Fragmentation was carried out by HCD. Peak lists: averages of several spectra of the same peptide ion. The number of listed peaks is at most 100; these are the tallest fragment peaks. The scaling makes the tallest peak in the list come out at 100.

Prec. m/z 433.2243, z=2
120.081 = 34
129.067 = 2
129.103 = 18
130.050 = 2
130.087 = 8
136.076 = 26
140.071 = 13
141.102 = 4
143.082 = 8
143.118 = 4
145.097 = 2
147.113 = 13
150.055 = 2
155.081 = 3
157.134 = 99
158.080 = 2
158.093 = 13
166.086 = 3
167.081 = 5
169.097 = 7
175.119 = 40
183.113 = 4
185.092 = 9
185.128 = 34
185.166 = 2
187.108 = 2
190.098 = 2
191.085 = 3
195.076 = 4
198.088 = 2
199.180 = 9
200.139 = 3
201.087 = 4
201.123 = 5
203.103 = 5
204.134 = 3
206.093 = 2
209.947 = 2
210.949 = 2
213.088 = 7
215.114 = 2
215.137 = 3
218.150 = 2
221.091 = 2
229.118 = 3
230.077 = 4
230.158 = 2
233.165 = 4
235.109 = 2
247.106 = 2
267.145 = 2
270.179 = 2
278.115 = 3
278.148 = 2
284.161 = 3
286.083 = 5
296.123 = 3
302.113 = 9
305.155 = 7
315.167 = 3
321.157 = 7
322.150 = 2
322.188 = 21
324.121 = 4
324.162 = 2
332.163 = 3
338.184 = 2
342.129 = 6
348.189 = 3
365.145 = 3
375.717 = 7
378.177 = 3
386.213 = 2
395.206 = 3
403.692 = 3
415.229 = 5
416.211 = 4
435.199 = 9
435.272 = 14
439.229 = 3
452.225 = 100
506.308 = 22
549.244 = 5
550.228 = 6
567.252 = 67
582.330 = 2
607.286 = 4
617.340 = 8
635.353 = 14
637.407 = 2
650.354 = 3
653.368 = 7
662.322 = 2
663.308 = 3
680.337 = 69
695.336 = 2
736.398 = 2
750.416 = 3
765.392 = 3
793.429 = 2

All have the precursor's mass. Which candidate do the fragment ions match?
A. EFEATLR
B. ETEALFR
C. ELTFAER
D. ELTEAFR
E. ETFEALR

Chosen: B (ETEALFR).

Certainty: 99%
Explained peaks:
ion	m/z
imm. F	120.081
y1-NH3	158.093
y1	175.119
a2	203.103
b2-H2O	213.088
y2	322.188
b3-H2O	342.129
y3	435.272
y4	506.308
y5-H2O	617.340
y5	635.353
y6	736.398